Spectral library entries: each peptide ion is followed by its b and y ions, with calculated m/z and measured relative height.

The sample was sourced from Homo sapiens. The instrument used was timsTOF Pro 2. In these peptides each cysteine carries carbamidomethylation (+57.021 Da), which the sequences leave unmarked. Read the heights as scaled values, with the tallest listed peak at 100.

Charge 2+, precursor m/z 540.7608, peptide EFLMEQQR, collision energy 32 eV
• 277.118 → 81 (b2)
• 303.178 → 58 (y2)
• 431.236 → 58 (y3)
• 560.279 → 49 (y4)
• 691.319 → 100 (y5)
• 804.403 → 65 (y6)

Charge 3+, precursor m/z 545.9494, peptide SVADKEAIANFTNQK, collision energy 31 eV
• 389.214 → 79 (y3)
• 490.262 → 100 (y4)
• 630.309 → 56 (b6)
• 637.330 → 71 (y5)
• 689.852 → 54 (y12^2)
• 701.346 → 100 (b7)
• 725.370 → 66 (y13^2)
• 751.373 → 41 (y6)
• 814.430 → 46 (b8)
• 822.410 → 46 (y7)
• 1006.532 → 14 (y9)

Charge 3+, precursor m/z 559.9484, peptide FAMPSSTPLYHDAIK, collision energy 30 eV
• 331.234 → 53 (y3)
• 350.153 → 77 (b3)
• 478.764 → 90 (y8^2)
• 534.238 → 38 (b5)
• 583.320 → 84 (y5)
• 664.846 → 86 (y12^2)
• 730.366 → 49 (y13^2)
• 746.383 → 60 (y6)
• 859.467 → 17 (y7)
• 956.520 → 66 (y8)
• 1231.632 → 100 (y11)

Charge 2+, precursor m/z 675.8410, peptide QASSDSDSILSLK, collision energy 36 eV
• 260.197 → 84 (y2)
• 374.167 → 100 (b4)
• 460.313 → 81 (y4)
• 573.397 → 59 (y5)
• 660.429 → 44 (y6)
• 775.456 → 80 (y7)
• 862.488 → 88 (y8)
• 977.515 → 56 (y9)
• 1064.547 → 62 (y10)
• 1091.485 → 24 (b11)
• 1151.579 → 89 (y11)
• 1204.569 → 62 (b12)
• 1222.616 → 44 (y12)